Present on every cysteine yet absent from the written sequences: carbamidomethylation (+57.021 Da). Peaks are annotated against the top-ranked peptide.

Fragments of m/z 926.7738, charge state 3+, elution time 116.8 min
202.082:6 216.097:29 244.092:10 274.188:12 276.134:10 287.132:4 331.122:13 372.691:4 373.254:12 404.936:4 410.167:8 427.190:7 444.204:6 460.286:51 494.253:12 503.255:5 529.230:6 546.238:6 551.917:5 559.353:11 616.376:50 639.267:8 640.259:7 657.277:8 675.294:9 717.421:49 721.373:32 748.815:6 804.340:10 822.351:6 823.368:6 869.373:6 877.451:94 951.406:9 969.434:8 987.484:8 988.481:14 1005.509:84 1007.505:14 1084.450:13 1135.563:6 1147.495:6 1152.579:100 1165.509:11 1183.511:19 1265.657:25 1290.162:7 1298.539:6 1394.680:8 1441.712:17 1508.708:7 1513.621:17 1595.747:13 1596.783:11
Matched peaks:
1152.579: y10
877.451: y8
1005.509: y9
460.286: y4
616.376: y6
717.421: y7
216.097: b2
1265.657: y11
1183.511: b11
1513.621: b14
988.481: y9-NH3
331.122: internal-SNE
1084.450: b10
494.253: y9-H2O++
373.254: y3
274.188: y2
1165.509: b11-H2O
559.353: y5
804.340: b8-H2O
244.092: internal-NE
276.134: internal-FQ
675.294: b7
951.406: b9-H2O
410.167: internal-FFD
1394.680: y12
657.277: b7-H2O
987.484: y9-H2O
969.434: b9
427.190: b5-H2O
822.351: b8
1135.563: y10-NH3
529.230: b6-NH3
202.082: internal-SN
444.204: internal-SNEL
503.255: y9++
287.132: b3
Proposed peptides: {"SQAGTTEFFDVSNELFQCTGVSVVR": 0.99}
Mods: only the fixed ones; Monoisotopic mass: 2777.2967 Da; Error: +1.0 ppm; Bonds covered: 18 of 24; Neutral mass: 2777.300 Da; Stretches of unproven order: S1-Q2, G4-E7, S12-N13, V24-R25

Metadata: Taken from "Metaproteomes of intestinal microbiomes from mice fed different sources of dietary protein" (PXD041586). Recorded for this sample: strain: C57BL/6J; material: feces; treatment: 20% casein protein diet. The protease used was trypsin. Instrument and fragmentation method: Q Exactive HF, HCD.